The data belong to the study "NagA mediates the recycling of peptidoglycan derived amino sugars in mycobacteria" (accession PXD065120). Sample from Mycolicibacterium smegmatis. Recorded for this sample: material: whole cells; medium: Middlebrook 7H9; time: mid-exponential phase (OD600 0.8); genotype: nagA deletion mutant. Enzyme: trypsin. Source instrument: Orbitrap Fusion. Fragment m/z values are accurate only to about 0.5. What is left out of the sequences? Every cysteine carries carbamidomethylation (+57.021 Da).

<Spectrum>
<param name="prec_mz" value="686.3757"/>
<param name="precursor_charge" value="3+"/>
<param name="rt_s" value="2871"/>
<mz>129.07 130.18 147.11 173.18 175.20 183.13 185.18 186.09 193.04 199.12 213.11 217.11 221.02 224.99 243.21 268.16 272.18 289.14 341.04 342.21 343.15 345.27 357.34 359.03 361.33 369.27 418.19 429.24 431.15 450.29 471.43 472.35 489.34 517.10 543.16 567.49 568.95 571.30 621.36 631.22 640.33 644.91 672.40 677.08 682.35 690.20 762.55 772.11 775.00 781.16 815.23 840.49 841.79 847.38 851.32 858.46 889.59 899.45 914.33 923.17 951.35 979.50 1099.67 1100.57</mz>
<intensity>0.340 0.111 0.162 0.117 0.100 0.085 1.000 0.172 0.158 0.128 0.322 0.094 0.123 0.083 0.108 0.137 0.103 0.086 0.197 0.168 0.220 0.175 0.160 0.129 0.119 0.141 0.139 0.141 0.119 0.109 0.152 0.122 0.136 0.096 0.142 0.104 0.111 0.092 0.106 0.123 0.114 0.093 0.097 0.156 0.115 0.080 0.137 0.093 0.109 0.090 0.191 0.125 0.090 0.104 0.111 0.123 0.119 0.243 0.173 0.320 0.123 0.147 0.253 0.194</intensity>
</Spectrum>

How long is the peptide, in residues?
Length: 20 residues.

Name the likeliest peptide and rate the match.
1. VIESSQEGKPISLAEASAIK [99%]

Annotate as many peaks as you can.
y1-H2O 129.07, y1 147.11, a2 185.18, b2 213.11, y2-NH3 243.21, y7++ 345.27, y4 418.19, b4 429.24, y5 489.34, y7-NH3 672.40, y16++ 815.23, y17++ 858.46, y9 889.59, b18++ 899.45, y18++ 923.17, y19++ 979.50, y11 1099.67, y11 isotope 1100.57

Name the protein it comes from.
Acyl-CoA dehydrogenase (MSMEG_3783, A0QYT7), residues 333 to 352 (shared; other genes: 1).